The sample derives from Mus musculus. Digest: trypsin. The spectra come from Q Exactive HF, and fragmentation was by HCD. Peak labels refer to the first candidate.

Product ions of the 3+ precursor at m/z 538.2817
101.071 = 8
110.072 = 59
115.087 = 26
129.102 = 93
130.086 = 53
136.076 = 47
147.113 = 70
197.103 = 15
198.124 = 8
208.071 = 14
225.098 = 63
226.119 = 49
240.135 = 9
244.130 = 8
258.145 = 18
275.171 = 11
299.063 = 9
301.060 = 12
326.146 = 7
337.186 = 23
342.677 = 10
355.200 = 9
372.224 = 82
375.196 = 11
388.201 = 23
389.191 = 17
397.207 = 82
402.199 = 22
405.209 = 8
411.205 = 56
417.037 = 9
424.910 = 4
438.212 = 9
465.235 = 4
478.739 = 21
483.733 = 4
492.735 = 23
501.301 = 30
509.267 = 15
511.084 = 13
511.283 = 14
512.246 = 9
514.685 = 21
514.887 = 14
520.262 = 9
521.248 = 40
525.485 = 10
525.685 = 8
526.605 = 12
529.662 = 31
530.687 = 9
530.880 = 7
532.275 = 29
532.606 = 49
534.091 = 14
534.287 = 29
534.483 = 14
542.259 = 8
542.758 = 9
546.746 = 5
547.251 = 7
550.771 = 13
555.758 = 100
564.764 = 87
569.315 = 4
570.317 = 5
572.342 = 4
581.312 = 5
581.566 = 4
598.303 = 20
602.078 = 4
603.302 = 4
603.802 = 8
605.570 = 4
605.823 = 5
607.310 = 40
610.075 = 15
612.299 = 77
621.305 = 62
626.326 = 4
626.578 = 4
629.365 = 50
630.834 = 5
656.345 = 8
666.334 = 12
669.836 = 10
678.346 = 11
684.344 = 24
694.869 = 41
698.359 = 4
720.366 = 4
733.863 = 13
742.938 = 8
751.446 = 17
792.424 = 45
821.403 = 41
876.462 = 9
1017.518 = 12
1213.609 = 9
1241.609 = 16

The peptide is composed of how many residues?
Length: 14 residues.

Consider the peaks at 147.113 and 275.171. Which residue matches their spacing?
Here the gap is 128.058, a match for glutamine (Q) with its residue mass of 128.059.

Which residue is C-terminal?
It is lysine (K).

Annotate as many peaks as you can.
101.071 is imm(Q), 110.072 is imm(H), 129.102 is y1-H2O, 130.086 is y1-NH3, 136.076 is imm(Y), 147.113 is y1, 197.103 is a2, 198.124 is int(PQ-CO), 225.098 is b2, 226.119 is int(PQ), 258.145 is y2-NH3, 275.171 is y2, 326.146 is b3, 342.677 is b6 2+, 355.200 is y3-NH3, 372.224 is y3, 388.201 is y7-NH3 2+, 402.199 is b7-H2O 2+, 411.205 is b7 2+, 483.733 is b8-H2O 2+, 492.735 is b8 2+, 509.267 is y13 3+, 512.246 is b9-H2O 2+, 521.248 is b9 2+, 532.275 is p-H2O 3+, 532.606 is p-NH3 3+, 555.758 is b10-H2O 2+, 564.764 is b10 2+, 572.342 is y5, 612.299 is b11-H2O 2+, 621.305 is b11 2+, 629.365 is y6, 656.345 is a6, 666.334 is b6-H2O, 669.836 is b12 2+, 684.344 is b6, 694.869 is y12 2+, 733.863 is b13 2+, 792.424 is y7, 821.403 is b7, 1213.609 is a11, 1241.609 is b11

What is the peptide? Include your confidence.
{"SHTRTTHYGSLPQK": 0.99}